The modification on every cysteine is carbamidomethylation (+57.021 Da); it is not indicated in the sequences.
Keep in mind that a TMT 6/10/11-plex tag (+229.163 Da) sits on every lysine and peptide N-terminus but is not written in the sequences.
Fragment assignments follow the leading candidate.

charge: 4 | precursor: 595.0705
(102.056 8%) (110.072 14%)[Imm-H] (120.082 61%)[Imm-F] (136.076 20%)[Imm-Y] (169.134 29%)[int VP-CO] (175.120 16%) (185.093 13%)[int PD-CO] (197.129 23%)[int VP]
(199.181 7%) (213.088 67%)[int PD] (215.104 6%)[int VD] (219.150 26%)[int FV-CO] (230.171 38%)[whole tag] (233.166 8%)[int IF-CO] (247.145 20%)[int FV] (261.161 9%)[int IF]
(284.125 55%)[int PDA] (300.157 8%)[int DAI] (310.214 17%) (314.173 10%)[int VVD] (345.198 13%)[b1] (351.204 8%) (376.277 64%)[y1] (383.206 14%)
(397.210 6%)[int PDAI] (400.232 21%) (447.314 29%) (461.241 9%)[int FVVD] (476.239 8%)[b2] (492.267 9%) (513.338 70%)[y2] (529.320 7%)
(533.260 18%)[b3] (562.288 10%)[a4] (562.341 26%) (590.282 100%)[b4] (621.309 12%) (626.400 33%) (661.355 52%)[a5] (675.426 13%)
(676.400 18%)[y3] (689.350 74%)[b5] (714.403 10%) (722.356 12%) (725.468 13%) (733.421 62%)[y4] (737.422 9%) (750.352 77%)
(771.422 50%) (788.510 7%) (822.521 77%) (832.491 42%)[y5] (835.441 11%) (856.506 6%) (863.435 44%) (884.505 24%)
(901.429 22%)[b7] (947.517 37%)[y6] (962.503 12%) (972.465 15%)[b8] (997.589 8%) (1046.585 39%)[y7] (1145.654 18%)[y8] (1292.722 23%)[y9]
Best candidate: DMGGVPDAIFVVDVGYHK
Estimated confidence: 99%
Close rivals: none
Modifications: only the fixed ones; Molecular formula: C103[13C]8H171N23[15N]2O30S; Matched intensity: 66%; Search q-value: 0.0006

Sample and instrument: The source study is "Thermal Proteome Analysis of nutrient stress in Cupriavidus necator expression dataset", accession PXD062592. This sample is of Cupriavidus necator H16 origin. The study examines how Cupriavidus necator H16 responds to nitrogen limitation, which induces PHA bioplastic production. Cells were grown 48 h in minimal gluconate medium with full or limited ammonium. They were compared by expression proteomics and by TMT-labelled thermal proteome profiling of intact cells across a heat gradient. The sample: strain: H16; material: cells. Digestion was done with trypsin. MS/MS acquired on Q Exactive. Note that fragments of known charge are reported as if singly charged.